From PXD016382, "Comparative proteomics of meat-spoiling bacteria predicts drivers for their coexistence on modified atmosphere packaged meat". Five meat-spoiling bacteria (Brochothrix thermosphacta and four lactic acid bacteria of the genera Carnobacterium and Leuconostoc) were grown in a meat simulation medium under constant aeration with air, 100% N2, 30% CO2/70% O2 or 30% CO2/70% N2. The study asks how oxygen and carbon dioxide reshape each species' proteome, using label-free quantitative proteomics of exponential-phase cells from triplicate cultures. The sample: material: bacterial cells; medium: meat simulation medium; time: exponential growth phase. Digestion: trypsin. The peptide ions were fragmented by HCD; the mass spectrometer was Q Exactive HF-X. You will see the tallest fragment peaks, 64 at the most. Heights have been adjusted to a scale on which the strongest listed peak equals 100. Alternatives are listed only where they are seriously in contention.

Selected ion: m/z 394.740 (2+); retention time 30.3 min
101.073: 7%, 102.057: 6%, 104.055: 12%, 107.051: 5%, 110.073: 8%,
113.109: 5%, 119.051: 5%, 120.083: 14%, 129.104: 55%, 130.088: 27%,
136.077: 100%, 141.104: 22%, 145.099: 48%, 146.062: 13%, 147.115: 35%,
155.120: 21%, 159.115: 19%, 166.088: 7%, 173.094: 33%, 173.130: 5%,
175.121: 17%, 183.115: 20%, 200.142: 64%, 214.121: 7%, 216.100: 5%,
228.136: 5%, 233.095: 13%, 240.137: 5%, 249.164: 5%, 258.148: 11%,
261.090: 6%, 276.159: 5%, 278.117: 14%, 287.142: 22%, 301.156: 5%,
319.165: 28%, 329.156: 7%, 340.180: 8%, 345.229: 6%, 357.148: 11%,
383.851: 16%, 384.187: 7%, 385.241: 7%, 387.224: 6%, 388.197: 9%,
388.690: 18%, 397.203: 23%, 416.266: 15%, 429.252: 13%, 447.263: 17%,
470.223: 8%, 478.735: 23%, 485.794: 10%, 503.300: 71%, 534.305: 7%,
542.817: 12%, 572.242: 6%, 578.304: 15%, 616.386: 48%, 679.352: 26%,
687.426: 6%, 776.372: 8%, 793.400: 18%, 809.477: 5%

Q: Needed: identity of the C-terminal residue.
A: R (arginine).

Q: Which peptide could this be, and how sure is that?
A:
* TAISAVAR | 99%

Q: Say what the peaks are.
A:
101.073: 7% none, 102.057: 6% none, 104.055: 12% none, 107.051: 5% none, 110.073: 8% none,
113.109: 5% none, 119.051: 5% none, 120.083: 14% none, 129.104: 55% none, 130.088: 27% none,
136.077: 100% none, 141.104: 22% none, 145.099: 48% a2, 146.062: 13% none, 147.115: 35% none,
155.120: 21% none, 159.115: 19% none, 166.088: 7% none, 173.094: 33% b2, 173.130: 5% none,
175.121: 17% y1, 183.115: 20% none, 200.142: 64% none, 214.121: 7% none, 216.100: 5% none,
228.136: 5% none, 233.095: 13% none, 240.137: 5% int. SAV-H2O, 249.164: 5% none, 258.148: 11% int. SAV,
261.090: 6% none, 276.159: 5% none, 278.117: 14% none, 287.142: 22% none, 301.156: 5% none,
319.165: 28% none, 329.156: 7% none, 340.180: 8% none, 345.229: 6% y3, 357.148: 11% none,
383.851: 16% none, 384.187: 7% none, 385.241: 7% none, 387.224: 6% none, 388.197: 9% none,
388.690: 18% none, 397.203: 23% none, 416.266: 15% y4, 429.252: 13% none, 447.263: 17% none,
470.223: 8% none, 478.735: 23% none, 485.794: 10% none, 503.300: 71% y5, 534.305: 7% none,
542.817: 12% none, 572.242: 6% none, 578.304: 15% none, 616.386: 48% y6, 679.352: 26% none,
687.426: 6% y7, 776.372: 8% none, 793.400: 18% none, 809.477: 5% none

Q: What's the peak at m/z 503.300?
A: That peak, m/z 503.300, is y5: the last 5 residues (SAVAR), charge 1+.

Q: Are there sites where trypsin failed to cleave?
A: Missed cleavages: none.

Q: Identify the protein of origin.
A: ATP-dependent Clp protease ATP-binding subunit (KII88_06655, A0AB35FZZ1, Leuconostoc gelidum), residues 524 to 531; the same sequence is also encoded elsewhere (other genes: 1).